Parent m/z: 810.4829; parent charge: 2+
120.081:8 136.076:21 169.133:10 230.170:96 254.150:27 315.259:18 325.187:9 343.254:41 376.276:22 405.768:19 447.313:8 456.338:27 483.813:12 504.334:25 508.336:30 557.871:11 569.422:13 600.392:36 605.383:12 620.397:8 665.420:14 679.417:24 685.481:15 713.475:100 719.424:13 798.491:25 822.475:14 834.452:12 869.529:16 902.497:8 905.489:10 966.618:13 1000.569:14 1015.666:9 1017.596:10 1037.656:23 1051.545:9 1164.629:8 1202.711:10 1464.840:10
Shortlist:
#1 [TMT6plex]-LIINDAMK[TMT6plex]PF (confidence 99%)
Mods: a TMT 6/10/11-plex tag on the N-terminus and a TMT 6/10/11-plex tag on K8 | Formula: C70[13C]8H128N14[15N]2O18S | Theoretical neutral mass: 1618.9522 Da | Matched intensity: 41% | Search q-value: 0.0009 | Taxon: Mus musculus | Observed mass: 1618.951 Da | Specificity: one end was not made by the enzyme | Residues whose order the peaks leave open: N4-D5, P9-F10
Peak assignments:
y3	620.397
y5	822.475
y7	1051.545
y8	1164.629
b1	343.254
b2	456.338
b3	569.422
b5	798.491
b6	869.529
b7	1000.569
b8++	679.417
b9-NH3++	719.424
a1	315.259
immonium F	120.081
intact tag	230.170

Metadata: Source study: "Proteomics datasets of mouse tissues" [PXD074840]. Sample origin: Mus musculus. Recorded for this sample: strain: C57BL/6N; sex: male and female mixed in TMT set. For digestion, trypsin was used. Mass spectrometer: Orbitrap Exploris 240. Fragmentation method: HCD.